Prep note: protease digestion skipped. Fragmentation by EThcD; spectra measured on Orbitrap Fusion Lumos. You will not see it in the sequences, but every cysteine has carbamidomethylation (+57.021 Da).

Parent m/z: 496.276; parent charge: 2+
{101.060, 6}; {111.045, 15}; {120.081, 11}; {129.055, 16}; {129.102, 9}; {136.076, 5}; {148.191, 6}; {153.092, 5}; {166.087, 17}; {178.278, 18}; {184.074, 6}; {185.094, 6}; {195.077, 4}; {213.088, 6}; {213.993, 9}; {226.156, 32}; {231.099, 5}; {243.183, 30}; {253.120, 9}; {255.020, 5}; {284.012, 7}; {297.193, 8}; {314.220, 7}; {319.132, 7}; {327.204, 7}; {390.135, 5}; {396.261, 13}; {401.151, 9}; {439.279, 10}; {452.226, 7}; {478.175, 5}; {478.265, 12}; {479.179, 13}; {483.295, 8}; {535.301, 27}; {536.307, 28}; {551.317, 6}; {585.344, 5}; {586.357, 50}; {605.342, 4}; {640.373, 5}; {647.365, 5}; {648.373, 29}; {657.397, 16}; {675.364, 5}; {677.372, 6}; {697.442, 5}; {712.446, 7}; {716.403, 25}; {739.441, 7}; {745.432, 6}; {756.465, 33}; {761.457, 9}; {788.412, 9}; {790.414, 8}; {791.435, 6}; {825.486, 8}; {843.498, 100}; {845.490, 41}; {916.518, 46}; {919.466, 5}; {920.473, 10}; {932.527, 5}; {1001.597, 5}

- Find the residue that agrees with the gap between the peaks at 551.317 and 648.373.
  The interval measures 97.056 and matches proline (P), residue mass 97.053.

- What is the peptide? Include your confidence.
  ETIPKAVSF [0.99]

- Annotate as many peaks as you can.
  120.081 is F immonium | 166.087 is y(1) | 213.088 is b(2)-H2O | 226.156 is int(PK) | 231.099 is b(2) | 253.120 is y(2) | 297.193 is int(PKA) | 396.261 is int(PKAV) | 483.295 is int(PKAVS) | 535.301 is z(5) | 536.307 is z(5)+H | 551.317 is y(5) | 586.357 is c(5) | 640.373 is b(6) | 648.373 is y(6) | 657.397 is c(6) | 739.441 is b(7) | 745.432 is z(7) | 756.465 is c(7) | 761.457 is y(7) | 843.498 is c(8) | 845.490 is y(8)-NH3